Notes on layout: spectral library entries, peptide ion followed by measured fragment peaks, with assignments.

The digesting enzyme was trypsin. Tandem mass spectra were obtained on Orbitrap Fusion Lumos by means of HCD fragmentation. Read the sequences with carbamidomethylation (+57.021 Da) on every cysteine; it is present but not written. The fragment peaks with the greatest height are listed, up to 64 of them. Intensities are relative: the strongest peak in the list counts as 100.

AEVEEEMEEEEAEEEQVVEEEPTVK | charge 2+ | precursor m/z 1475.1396
126.055 24
129.103 11 y1-H2O
136.076 16
138.055 100
144.066 10
147.113 11 y1
168.066 35
175.120 9
178.172 15
178.182 26
186.076 29
201.087 32 b2
201.123 10 int(TV)
204.087 89
229.119 19 int(EV)
241.082 24 int(EE-H2O)
246.181 10 y2
259.093 40 int(EE)
261.090 9 int(EM)
274.093 14
280.166 9
300.156 17 b3
312.119 9 int(EEA-H2O)
330.130 16 int(EEA)
358.161 19 int(EVE)
366.141 16
370.125 26 int(EEE-H2O)
372.123 9 int(EEM-H2O)
388.135 32 int(EEE)
390.133 16 int(EEM)
426.271 14 y4-H2O
429.199 14 b4
432.227 10
441.162 12
444.282 99 y4
459.173 16 int(EEEA)
487.204 18 int(EVEE)
501.166 13
519.176 11 int(EEEM)
555.315 19 y5-H2O
558.240 12 b5
570.206 12
573.325 20 y5
588.214 12
648.217 13
669.272 9 b6-H2O
687.284 26 b6
702.368 25 y6
717.258 9
719.254 9
813.401 9 y7-H2O
818.322 14 b7
831.412 46 y7
867.404 8
930.480 45 y8
947.369 9 b8
1029.551 17 y9
1076.410 9 b9
1157.612 10 y10
1286.656 15 y11
1415.697 16 y12
1544.740 15 y13
1615.776 21 y14
1744.810 13 y15
Probability: 99%

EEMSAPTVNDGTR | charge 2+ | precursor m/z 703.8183
126.055 5
129.066 4
129.102 10
130.087 6
131.082 4 int(SA-CO)
136.076 8
138.055 6
147.077 5
147.113 7
156.077 4
159.077 6 int(SA)
171.077 4
175.119 8 y1
178.176 54
178.186 22
183.113 6 int(TV-H2O)
185.092 5
187.072 4
195.077 5
198.087 5
199.072 4
201.070 10
201.088 3
201.124 11 int(TV)
203.103 9
213.087 5
216.098 6
217.082 8
229.118 4
231.099 13 a2
234.145 3
240.134 4
241.082 12 b2-H2O
245.078 5
259.078 3
259.093 26 b2
270.109 4
333.189 30 y3
344.147 4
344.192 3
345.178 3
372.122 4 b3-H2O
399.153 4
430.219 7 y8++
441.146 13
448.217 4 y4
459.155 4 b4-H2O
461.253 7
548.303 6
562.259 7 y5
591.291 6
661.330 6 y6
661.388 5
762.375 5 y7
776.274 4
808.426 3
841.418 4 y8-H2O
859.429 100 y8
930.467 14 y9
931.482 6
1017.498 27 y10
1040.606 3
1148.536 11 y11
2552.448 4
Probability: 99%

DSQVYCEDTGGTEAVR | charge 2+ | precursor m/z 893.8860
126.055 9
138.055 13
163.060 4
168.066 11
175.119 9 y1
178.173 8
178.182 90
186.076 12
204.087 100
274.187 3 y2
275.049 10
297.031 5
313.114 10 b3-H2O
331.126 31 b3
345.224 5 y3
366.141 27
402.199 4 a4
430.194 34 b4
470.279 4
474.267 5 y4
528.193 5
575.312 3 y5
593.256 11 b5
632.335 6 y6
679.286 4 y12++
689.359 12 y7
690.351 7
735.873 3
753.288 5 b6
776.437 3
790.406 10 y8
792.847 4 y14++
843.027 3
843.356 3
843.683 3
861.372 3
865.676 4
866.420 5
870.013 4
875.680 5
876.017 3
876.367 3
882.408 3
884.877 5 prec-H2O++
885.882 7
887.686 3
890.153 3
905.433 16 y9
935.310 5
953.457 13
1034.478 19 y10
1036.489 3
1098.396 5 b9
1153.563 3
1194.365 3
1194.507 44 y11
1196.495 5
1220.650 16
1240.601 6
1357.391 4
1357.570 65 y12
1423.719 6
1456.636 15 y13
1585.775 10
Probability: 99%

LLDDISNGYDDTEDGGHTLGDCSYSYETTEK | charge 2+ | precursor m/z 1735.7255
126.055 12
129.103 17 y1-H2O
130.086 8 y1-NH3
136.076 17 immonium Y
138.055 65
147.113 16 y1
168.066 23
178.170 16
178.182 34
186.076 20
199.181 35 a2
201.123 16 int(IS)
204.087 62
227.176 38 b2
229.119 9 int(LD)
231.061 7 int(DD)
231.098 9 int(TE)
240.134 8
251.103 8 int(SY)
258.145 21 y2-H2O
276.155 22 y2
298.140 8 int(DIS-H2O)
314.135 12
316.151 11 int(DIS)
342.203 20 b3
344.146 52 int(LDD)
366.140 15
377.203 44 y3
411.223 11
429.236 14 a4
431.179 9 int(DDIS)
457.230 100 b4
478.251 87 y4
526.252 13
542.320 26 a5
544.260 10
570.313 11 b5
589.284 20 y5-H2O
607.293 55 y5
770.358 46 y6
811.378 8 b8-NH3
828.407 8 b8
839.384 11 y7-H2O
857.389 59 y7
1020.455 23 y8
1107.489 23 y9
1250.494 9 y10-NH3
1267.514 53 y10
1350.524 14 y24++
1382.550 15 y11
1408.049 8
1433.558 8
1439.564 63 y12
1451.575 9
1552.646 30 y13
1635.680 9 y14-H2O
1653.696 35 y14
1727.207 8 prec-NH3++
1790.751 17 y15
1818.746 8
1847.770 8 y16
1901.781 8 b18-NH3
1904.807 24 y17
2047.884 8
Probability: 99%